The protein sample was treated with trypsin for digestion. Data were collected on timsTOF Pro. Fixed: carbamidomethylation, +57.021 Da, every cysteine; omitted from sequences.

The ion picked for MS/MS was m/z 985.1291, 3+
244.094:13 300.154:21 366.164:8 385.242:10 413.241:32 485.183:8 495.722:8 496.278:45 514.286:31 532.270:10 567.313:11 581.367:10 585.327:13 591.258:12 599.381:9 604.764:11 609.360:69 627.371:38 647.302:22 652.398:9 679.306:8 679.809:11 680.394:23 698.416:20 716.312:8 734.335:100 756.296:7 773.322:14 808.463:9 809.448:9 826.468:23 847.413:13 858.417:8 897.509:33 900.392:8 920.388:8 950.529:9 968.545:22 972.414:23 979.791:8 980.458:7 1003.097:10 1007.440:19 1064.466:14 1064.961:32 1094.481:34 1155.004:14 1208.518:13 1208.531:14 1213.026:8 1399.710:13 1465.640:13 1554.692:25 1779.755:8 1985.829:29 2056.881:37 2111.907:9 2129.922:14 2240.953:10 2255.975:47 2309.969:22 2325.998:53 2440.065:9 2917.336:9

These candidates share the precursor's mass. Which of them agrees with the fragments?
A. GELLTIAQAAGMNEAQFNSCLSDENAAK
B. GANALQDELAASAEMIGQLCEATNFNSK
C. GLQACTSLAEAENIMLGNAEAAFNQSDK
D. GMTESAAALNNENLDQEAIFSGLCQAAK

A fits best.

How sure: secure, 99%
Peak labels: y5 at 532.270 | y6 at 647.302 | y7 at 734.335 | y8 at 847.413 | y9 at 1007.440 | y10 at 1094.481 | y11 at 1208.518 | y11 2+ at 604.764 | y14 at 1554.692 | y18 at 1985.829 | y19 at 2056.881 | y20 2+ at 1064.466 | y21 at 2255.975 | y23 at 2440.065 | b3 at 300.154 | b4 at 413.241 | b5 at 514.286 | b6 at 627.371 | b7 at 698.416 | b8 at 826.468 | b9 at 897.509 | b10 at 968.545 | b14 at 1399.710 | y7-H2O at 716.312 | y9-NH3 2+ at 495.722 | y13-H2O at 1465.640 | y16-H2O at 1779.755 | y22-NH3 at 2309.969 | y22-H2O 2+ at 1155.004 | b5-H2O at 496.278 | b6-H2O at 609.360 | b7-H2O at 680.394 | b8-H2O at 808.463 | b8-NH3 at 809.448 | b10-H2O at 950.529 | a4 at 385.242 | a6 at 599.381 | int NE at 244.094 | y20 2+ isotope at 1064.961